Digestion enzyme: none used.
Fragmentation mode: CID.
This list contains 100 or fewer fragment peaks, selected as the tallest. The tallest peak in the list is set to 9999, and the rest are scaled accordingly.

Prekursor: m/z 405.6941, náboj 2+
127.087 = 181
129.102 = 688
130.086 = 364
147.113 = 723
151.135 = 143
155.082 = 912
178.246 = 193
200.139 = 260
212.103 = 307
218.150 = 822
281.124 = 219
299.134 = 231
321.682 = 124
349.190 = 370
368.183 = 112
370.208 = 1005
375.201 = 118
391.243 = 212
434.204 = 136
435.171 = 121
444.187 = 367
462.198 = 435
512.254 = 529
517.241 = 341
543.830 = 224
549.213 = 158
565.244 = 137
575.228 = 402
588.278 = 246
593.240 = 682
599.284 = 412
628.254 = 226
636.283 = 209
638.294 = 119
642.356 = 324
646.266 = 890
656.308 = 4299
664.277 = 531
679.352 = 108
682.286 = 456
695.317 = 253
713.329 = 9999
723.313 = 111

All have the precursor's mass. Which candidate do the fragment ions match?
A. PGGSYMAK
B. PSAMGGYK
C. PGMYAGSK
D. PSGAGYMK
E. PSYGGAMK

A
A count of matched b and y ions gives 13 for A, 4 for B, 5 for C, 3 for D and 5 for E.

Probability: 0.99
Marked peaks: a2 at 127.09; y1-H2O at 129.10; y1-NH3 at 130.09; y1 at 147.11; b2 at 155.08; y2-H2O at 200.14; b3 at 212.10; y2 at 218.15; b4-H2O at 281.12; b4 at 299.13; y3 at 349.19; a5 at 434.20; b5-H2O at 444.19; b5 at 462.20; y4 at 512.25; a6 at 565.24; b6-H2O at 575.23; b6 at 593.24; y5 at 599.28; a7 at 636.28; y6-H2O at 638.29; b7-H2O at 646.27; y6 at 656.31; b7 at 664.28; y7-H2O at 695.32; y7 at 713.33